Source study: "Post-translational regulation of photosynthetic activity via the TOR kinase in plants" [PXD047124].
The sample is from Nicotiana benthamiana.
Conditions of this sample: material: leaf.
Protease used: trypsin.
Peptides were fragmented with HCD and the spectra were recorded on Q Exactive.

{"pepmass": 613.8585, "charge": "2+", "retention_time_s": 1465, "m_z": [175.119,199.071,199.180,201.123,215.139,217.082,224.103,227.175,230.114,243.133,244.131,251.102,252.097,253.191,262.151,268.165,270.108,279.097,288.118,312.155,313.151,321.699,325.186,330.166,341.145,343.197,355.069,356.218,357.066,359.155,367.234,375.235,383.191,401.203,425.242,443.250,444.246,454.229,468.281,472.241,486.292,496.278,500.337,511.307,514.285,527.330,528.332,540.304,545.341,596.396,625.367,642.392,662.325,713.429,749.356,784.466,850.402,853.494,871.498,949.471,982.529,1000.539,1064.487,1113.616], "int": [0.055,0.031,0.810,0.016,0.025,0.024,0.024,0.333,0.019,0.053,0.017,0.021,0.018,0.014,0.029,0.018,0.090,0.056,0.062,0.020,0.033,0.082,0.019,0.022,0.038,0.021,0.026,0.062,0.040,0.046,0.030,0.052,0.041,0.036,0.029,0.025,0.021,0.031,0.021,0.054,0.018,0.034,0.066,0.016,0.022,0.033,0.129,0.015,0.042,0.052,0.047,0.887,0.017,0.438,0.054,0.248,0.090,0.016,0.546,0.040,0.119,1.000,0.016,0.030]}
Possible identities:
1. LIESAAPGIISR [0.99]
PTMs: none | Calculated mass: 1225.7030 Da | Error: -0.5 ppm | Intensity explained: 84% | Backbone bonds with an ion: 10 of 11 | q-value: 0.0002
Fragment ions:
y1	175.119
y2	262.151
y3	375.235
y5	545.341
y6	642.392
y6^2+	321.699
y7	713.429
y8	784.466
y9	871.498
y10	1000.539
y11	1113.616
b2	227.175
b3	356.218
b4	443.250
b5	514.285
y5-18	527.330
y6-17	625.367
y9-18	853.494
y10-18	982.529
b4-18	425.242
b5-18	496.278
a2	199.180
a5	486.292
int ES-18	199.071
int IS	201.123
int IE-28	215.139
int ES	217.082
int SAA	230.114
int IE	243.133
int PGI	268.165
int ESA-18	270.108
int ESA	288.118
int IES-18	312.155
int IES	330.166
int ESAA	359.155
int IESA	401.203
int PGIIS	468.281
Probably co-isolated: YDVTSEAWTR [z=2] - b2 279.097, y5 662.325, y6 749.356, y7 850.402, y8 949.471